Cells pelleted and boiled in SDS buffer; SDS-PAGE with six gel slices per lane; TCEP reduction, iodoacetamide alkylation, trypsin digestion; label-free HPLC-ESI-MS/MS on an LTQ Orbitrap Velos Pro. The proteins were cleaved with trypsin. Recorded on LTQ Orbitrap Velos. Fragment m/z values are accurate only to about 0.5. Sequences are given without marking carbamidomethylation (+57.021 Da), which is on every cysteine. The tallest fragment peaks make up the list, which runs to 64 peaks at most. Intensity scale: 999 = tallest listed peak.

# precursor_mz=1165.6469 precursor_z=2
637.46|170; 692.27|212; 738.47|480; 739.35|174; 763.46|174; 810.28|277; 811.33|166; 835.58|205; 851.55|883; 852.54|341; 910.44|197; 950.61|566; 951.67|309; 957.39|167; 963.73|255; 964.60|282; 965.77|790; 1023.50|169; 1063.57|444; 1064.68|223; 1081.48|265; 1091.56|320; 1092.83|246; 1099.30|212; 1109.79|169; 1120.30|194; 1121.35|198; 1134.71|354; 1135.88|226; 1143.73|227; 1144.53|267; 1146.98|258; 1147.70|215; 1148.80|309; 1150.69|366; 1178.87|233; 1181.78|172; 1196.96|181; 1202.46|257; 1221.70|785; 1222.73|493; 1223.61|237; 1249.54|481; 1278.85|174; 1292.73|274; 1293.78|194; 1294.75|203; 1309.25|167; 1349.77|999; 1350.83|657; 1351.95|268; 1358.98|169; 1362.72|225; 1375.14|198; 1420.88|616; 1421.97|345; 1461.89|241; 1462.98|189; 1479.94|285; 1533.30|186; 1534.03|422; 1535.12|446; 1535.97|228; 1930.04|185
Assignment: AESIPEAVIAGASALVLTSYLVR [99%]
Modified residues: none
Chemical formula: C105H176N26O33
Monoisotopic mass: 2329.2893 Da
Share of listed intensity explained: 61%
Bond coverage: 12 of 22
Order taken from the database: A1-I4, P5-V8, S19-R23
Marked peaks:
- y13, 1349.77
- y7, 851.55
- y19^2, 965.77
- y11, 1221.70
- y13+i, 1350.83
- y14, 1420.88
- y8, 950.61
- y11+i, 1222.73
- y6, 738.47
- y15+i, 1535.12
- y9, 1063.57
- y15, 1534.03
- y10, 1134.71
- y14+i, 1421.97
- y7+i, 852.54
- b12-H2O, 1091.56
- y8+i, 951.67
- b16, 1479.94
- y12, 1292.73
- b16-H2O, 1461.89
- y10+i, 1135.88
- b15-H2O, 1362.72
- y9+i, 1064.68
- y22-H2O^2, 1121.35
- b9, 910.44
- y12+i, 1293.78
- b16-H2O+i, 1462.98
- y19, 1930.04
- y6+i, 739.35
- y5, 637.46